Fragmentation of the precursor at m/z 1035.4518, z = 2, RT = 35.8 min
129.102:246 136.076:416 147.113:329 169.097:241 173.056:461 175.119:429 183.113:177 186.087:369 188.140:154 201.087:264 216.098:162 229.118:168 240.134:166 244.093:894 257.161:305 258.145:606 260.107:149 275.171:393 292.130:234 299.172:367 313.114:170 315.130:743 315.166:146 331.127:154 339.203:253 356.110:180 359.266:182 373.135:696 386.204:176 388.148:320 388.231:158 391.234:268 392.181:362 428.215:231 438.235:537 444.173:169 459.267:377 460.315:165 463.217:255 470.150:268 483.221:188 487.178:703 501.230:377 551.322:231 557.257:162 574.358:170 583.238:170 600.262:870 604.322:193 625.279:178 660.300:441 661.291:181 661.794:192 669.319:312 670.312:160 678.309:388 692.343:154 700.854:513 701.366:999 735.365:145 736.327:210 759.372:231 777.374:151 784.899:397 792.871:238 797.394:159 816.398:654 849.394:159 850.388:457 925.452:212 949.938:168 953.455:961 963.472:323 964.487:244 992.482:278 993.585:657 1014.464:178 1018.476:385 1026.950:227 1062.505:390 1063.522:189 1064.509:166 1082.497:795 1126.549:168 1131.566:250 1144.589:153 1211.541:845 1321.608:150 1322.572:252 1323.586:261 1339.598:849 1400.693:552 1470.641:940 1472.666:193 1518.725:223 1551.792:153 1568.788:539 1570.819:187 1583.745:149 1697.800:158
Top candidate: (carb)-EAENLMQEEHDNQANVR (99%)
Modifications: carbamylation on the N-terminus
Theoretical neutral mass: 2068.8868 Da
Precursor mass error: +1.1 ppm
Explained intensity: 41%
Bonds covered: 14 of 16
Species: Homo sapiens
Observed mass: 2068.889 Da
Order not fixed by the main ion series: N12-Q13, N15-V16
Peak assignments: 173.06 (b1); 175.12 (y1); 216.10 (a2); 244.09 (b2); 257.16 (y2-NH3); 315.13 (int(AEN)); 373.14 (b3); 388.23 (y3); 428.22 (int(AENL)); 459.27 (y4); 470.15 (b4-NH3); 487.18 (b4); 583.24 (b5-NH3); 600.26 (b5); 661.79 (y11-NH3^2+); 701.37 (y6); 816.40 (y7); 849.39 (y14^2+); 953.46 (y8); 1082.50 (y9); 1211.54 (y10); 1322.57 (y11-NH3); 1323.59 (y11-NH3 isotope); 1339.60 (y11); 1470.64 (y12)

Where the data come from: The specimen is from Homo sapiens. The sample: clinical group: histologically normal; time: adult; material: monocytes; extract: basic reversed-phase peptide fractionation; method: basic reversed-phase fractionation, LTQ Orbitrap Elite; fraction: 06. The protease here was trypsin. The technique used to fragment the peptides was HCD.